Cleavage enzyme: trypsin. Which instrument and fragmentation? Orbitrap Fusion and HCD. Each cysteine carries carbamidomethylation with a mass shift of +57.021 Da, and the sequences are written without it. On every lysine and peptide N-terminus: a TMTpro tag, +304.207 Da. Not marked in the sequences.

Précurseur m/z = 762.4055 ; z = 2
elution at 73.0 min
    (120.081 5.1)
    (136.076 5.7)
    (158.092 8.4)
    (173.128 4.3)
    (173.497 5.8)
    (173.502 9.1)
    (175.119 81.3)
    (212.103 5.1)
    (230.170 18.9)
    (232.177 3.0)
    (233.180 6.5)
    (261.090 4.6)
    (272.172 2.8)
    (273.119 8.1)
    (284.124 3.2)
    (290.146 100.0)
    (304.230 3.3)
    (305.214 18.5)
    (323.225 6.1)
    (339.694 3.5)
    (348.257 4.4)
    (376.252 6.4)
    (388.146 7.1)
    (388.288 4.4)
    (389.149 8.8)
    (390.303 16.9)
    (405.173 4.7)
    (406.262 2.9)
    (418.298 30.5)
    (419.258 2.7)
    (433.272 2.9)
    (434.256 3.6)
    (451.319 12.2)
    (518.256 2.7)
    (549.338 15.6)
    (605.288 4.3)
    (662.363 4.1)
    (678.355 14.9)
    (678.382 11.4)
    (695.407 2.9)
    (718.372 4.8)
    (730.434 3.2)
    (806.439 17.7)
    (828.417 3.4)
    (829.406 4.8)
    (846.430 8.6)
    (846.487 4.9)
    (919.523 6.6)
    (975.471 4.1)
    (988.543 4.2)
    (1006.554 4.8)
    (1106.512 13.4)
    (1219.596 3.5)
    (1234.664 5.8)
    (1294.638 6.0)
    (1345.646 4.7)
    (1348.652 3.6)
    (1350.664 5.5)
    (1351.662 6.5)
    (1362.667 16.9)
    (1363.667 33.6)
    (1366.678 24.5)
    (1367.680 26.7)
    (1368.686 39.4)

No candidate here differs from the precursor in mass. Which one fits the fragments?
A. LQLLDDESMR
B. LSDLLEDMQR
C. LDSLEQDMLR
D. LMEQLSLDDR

D
Number of matched b and y ions: 3 for A, 3 for B, 3 for C and 16 for D.

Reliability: 99%
Peak labels: 158.092 = y1-17; 175.119 = y1; 261.090 = int(ME); 273.119 = y2-17; 290.146 = y2; 305.214 = intact tag; 388.146 = y3-17; 389.149 = int(MEQ); 390.303 = a1; 405.173 = y3; 418.298 = b1; 518.256 = y4; 549.338 = b2; 605.288 = y5; 678.382 = b3; 718.372 = y6; 806.439 = b4; 828.417 = y7-18; 829.406 = y7-17; 846.430 = y7; 919.523 = b5; 975.471 = y8; 988.543 = b6-18; 1006.554 = b6; 1106.512 = y9; 1234.664 = b8